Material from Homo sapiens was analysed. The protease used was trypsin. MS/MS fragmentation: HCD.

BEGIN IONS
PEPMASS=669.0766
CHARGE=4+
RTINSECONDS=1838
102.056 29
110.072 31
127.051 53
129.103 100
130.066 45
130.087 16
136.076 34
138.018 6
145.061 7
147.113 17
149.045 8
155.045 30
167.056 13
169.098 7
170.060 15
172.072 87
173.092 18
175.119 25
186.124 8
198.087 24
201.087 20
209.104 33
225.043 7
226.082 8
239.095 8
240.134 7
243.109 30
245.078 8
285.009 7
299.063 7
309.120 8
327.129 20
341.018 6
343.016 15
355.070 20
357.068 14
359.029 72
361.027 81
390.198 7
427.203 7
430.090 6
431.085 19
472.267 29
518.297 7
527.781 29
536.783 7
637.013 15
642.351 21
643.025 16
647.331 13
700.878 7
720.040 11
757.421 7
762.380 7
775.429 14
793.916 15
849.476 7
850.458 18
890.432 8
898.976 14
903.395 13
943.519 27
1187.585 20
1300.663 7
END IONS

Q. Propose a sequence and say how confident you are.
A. GNAEGSSDEEGKLVIDEPAKEKNEK, confident

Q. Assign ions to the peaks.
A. {"102.056": "immonium E", "129.103": "y1-H2O+", "130.066": "y2-NH3++", "130.087": "y1-NH3+", "147.113": "y1+", "155.045": "b2-NH3+", "172.072": "b2+", "226.082": "b3-NH3+", "243.109": "b3+", "390.198": "y3+", "472.267": "y8++", "518.297": "y4+", "527.781": "y9-H2O++", "536.783": "y9++", "647.331": "y5+", "720.040": "y19+++", "757.421": "y6-H2O+", "775.429": "y6+", "849.476": "y15++", "943.519": "y8+", "1187.585": "y10+", "1300.663": "y11+"}

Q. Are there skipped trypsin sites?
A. The count is 3, after K12, K20 and K22.

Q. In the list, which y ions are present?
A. y1, y3, y4, y5, y6, y8, y9, y10, y11, y15 and y19.

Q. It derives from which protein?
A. Hepatoma-derived growth factor (HDGF, P51858), residues 127 to 151.